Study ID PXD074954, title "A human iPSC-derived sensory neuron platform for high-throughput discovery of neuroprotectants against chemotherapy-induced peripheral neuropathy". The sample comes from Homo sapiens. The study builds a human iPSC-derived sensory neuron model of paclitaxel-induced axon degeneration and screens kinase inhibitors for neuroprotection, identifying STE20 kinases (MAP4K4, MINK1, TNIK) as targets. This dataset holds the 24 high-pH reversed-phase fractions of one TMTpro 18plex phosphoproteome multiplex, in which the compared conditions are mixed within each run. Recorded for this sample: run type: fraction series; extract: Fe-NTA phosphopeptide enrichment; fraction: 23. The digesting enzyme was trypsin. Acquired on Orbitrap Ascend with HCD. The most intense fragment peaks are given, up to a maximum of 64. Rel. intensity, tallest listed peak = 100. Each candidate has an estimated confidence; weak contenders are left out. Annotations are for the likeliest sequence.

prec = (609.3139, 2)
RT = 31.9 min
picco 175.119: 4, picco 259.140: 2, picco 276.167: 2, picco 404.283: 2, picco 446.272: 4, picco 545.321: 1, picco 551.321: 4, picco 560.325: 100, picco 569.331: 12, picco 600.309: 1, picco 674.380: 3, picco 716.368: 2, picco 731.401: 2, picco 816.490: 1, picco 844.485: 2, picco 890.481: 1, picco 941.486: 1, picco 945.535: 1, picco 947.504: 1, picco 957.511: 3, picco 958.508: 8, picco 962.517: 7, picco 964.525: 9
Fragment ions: y(1) +R at 175.119, y(2) +T at 276.167, y(4) +GI at 446.272, b(1) +[+304.2071]-V at 404.283, y(2)-NH3 at 259.140, y(7)-H3PO4 at 716.368, b(4)-H3PO4 at 674.380, b(5)-H3PO4 at 731.401, b(6)-H3PO4 at 844.485, b(7)-H3PO4 at 945.535, parent-H3PO4 2+ at 560.325, parent-H2O 2+ at 600.309
Sequence: [+304.2071]-VSNS[+79.9663]GITR (low) or [+304.2071]-VS[+79.9663]NSGITR (low)
Positional isomers that this scan does not fully resolve.
From protein: T-complex protein 1 subunit delta (CCT4, P50991) | Taxon: Homo sapiens